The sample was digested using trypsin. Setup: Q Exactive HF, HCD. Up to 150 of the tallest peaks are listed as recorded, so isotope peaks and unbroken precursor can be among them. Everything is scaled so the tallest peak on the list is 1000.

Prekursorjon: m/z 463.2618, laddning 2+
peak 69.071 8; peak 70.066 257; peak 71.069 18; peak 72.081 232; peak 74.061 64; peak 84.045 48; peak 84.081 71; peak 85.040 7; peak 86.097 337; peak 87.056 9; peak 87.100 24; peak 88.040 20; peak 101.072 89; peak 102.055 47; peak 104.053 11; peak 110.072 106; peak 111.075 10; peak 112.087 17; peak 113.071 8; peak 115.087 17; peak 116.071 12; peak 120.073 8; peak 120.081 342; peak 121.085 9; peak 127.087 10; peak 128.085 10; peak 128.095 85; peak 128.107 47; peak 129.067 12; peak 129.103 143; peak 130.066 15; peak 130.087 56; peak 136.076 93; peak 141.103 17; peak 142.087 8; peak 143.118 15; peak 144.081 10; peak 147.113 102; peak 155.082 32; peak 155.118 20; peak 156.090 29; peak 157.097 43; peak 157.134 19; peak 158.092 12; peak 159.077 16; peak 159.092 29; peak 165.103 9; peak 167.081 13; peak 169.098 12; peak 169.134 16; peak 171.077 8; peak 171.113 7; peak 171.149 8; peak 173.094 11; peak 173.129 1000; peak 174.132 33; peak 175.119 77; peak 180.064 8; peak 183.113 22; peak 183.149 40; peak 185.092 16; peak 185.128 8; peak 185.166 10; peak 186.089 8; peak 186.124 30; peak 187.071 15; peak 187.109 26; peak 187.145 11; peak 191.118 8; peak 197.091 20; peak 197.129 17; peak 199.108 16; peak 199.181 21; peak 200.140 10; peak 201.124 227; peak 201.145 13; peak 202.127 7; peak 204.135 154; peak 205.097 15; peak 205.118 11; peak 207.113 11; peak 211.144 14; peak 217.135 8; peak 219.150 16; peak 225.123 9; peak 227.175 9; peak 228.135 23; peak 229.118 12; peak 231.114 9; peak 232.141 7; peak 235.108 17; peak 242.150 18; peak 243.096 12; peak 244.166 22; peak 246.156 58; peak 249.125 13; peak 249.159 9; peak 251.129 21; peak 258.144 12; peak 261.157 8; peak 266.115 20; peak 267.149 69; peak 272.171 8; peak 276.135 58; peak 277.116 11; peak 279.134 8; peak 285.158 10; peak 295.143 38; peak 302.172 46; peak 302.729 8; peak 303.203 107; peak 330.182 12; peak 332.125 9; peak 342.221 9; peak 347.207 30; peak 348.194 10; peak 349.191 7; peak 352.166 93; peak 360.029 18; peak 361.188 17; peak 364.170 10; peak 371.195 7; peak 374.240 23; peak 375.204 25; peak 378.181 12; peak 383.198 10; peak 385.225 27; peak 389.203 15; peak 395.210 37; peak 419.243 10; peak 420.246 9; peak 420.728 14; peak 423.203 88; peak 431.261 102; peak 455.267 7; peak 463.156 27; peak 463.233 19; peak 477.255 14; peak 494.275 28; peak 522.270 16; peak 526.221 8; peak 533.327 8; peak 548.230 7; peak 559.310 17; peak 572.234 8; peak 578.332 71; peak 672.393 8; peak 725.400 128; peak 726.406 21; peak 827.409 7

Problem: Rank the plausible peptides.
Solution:
1) TVFFGAVGK	near certain

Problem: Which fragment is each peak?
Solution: [(72.081, "imm(V)"), (74.061, "a1"), (84.081, "imm(K-17)"), (101.072, "int(GA-28)"), (120.081, "imm(F)"), (121.085, "imm(F) 13C"), (129.067, "int(GA)"), (129.103, "y1-18"), (130.087, "y1-17"), (143.118, "int(AV-28)"), (147.113, "y1"), (157.097, "int(VG)"), (171.113, "int(AV)"), (173.129, "a2"), (174.132, "a2 13C"), (183.113, "b2-18"), (186.124, "y2-18"), (187.109, "y2-17"), (201.124, "b2"), (202.127, "b2 13C"), (204.135, "y2"), (205.097, "int(FG)"), (228.135, "int(GAV)"), (267.149, "int(FF-28)"), (276.135, "int(FGA)"), (285.158, "int(GAVG)"), (295.143, "int(FF)"), (303.203, "y3"), (330.182, "b3-18"), (348.194, "b3"), (352.166, "int(FFG)"), (374.240, "y4"), (375.204, "int(FGAV)"), (423.203, "int(FFGA)"), (431.261, "y5"), (477.255, "b4-18"), (578.332, "y6"), (725.400, "y7"), (726.406, "y7 13C")]

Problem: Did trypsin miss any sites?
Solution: Missed cleavages: none.

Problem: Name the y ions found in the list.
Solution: y1, y2, y3, y4, y5, y6 and y7.

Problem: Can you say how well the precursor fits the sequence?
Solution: Calculated m/z: 463.2607; error: +2.3 ppm.